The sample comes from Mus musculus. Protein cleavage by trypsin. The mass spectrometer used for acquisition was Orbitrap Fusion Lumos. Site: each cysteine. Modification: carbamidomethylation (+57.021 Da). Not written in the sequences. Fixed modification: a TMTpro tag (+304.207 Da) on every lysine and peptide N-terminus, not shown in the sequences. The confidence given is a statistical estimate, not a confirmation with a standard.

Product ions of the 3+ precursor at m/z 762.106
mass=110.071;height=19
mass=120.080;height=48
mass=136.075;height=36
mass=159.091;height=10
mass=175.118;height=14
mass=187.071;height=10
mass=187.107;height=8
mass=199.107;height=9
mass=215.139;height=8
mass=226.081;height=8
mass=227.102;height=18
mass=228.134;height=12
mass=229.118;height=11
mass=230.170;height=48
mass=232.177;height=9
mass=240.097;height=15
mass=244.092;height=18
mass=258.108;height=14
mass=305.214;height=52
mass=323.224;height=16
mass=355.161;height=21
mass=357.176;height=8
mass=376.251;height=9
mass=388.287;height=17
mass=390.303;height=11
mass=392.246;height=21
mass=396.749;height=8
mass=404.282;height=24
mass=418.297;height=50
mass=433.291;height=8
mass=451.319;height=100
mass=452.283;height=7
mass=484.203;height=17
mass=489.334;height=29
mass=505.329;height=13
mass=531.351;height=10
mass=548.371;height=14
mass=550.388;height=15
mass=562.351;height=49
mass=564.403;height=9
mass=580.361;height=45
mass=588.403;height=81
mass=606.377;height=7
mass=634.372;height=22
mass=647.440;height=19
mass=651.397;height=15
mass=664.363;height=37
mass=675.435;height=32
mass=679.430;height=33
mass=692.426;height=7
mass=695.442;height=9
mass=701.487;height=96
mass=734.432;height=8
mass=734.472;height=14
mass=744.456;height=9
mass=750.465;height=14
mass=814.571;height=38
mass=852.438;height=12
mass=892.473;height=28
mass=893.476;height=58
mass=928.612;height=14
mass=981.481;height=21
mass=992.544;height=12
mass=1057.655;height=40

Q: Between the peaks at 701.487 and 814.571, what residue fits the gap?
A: They sit 113.084 apart, and that matches leucine or isoleucine (L/I) (residue mass 113.084).

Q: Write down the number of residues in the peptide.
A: 16 amino acid residues.

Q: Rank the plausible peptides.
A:
1. IAVILNEFGEGSAVEK - 99%

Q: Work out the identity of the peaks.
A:
120.08 → F immonium
187.07 → GE internal
226.08 → NE-H2O internal
228.13 → LN internal
229.12 → VE internal
244.09 → NE internal
305.21 → cleaved tag
357.18 → LNE internal
390.30 → a(1)
418.30 → b(1)
451.32 → y(1)
489.33 → b(2)
562.35 → y(2)-H2O
580.36 → y(2)
588.40 → b(3)
679.43 → y(3)
701.49 → b(4)
750.47 → y(4)
814.57 → b(5)
928.61 → b(6)
1057.66 → b(7)

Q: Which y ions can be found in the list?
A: y1, y2, y3 and y4.

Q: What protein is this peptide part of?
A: Zinc-regulated GTPase metalloprotein activator 1 (Zng1, Q8VEH6), residues 69 to 84.

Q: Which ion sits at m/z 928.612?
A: The ion b(6) accounts for m/z 928.612: the first 6 residues (IAVILN), charge 1+.